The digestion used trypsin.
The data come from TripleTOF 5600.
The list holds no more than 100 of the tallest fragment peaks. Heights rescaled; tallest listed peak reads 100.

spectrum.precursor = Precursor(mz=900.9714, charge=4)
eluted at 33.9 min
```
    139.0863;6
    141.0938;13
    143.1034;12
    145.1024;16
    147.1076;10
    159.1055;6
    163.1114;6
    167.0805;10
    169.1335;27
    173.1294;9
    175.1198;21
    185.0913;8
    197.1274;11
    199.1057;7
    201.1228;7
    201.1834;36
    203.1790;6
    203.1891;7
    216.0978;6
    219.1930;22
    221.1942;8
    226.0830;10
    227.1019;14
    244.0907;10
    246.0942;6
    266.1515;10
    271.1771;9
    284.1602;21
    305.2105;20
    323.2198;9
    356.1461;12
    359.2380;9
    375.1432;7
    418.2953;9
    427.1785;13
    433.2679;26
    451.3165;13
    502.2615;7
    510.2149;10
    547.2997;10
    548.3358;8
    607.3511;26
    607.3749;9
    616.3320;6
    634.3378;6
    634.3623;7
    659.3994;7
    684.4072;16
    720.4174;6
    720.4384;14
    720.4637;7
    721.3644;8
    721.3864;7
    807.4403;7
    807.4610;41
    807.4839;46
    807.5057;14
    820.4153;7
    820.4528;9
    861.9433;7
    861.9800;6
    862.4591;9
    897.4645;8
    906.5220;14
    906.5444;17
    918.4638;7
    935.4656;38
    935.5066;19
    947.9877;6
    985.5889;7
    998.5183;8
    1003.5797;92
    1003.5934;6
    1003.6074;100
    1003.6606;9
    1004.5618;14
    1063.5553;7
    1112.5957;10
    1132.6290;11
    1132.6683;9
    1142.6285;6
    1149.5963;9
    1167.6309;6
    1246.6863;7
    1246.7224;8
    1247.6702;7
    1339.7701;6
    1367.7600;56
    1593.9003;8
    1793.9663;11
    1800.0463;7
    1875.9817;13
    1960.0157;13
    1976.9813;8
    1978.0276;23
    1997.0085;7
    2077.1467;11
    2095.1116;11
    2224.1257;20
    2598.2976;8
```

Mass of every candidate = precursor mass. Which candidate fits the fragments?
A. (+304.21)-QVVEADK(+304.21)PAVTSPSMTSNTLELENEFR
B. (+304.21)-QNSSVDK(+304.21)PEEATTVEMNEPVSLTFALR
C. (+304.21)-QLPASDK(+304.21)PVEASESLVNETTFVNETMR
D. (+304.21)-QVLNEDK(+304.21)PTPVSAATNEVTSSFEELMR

Chosen: B ((+304.21)-QNSSVDK(+304.21)PEEATTVEMNEPVSLTFALR). Count the b and y ions that match: 2 for A, 25 for B, 2 for C and 3 for D.

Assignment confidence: 99%
Ions assigned: b7 at 1367.76; y7 at 807.46; b6 at 935.47; b1 at 433.27; y5 at 607.35; b13-H2O at 1978.03; internal PVS at 284.16; y1 at 175.12; b15 at 2224.13; intact tag at 305.21; y8 at 906.54; y6 at 720.44; internal PEEA at 427.18; internal PEE at 356.15; y10 at 1132.63; b14 at 2095.11; b11 at 1793.97; b15++ at 1112.60; b5 at 820.45; y2-NH3 at 271.18; y3 at 359.24; b13++ at 998.52; b18 at 2598.30; b11++ at 897.46; b9 at 1593.90; y9-H2O at 985.59; y11 at 1246.69; b10++ at 861.94; internal K(+304.21)PE at 659.40; b6-NH3 at 918.46; b4 at 721.39; b3 at 634.34; b12++ at 947.99; a7 at 1339.77; b3-H2O at 616.33; y9 at 1003.59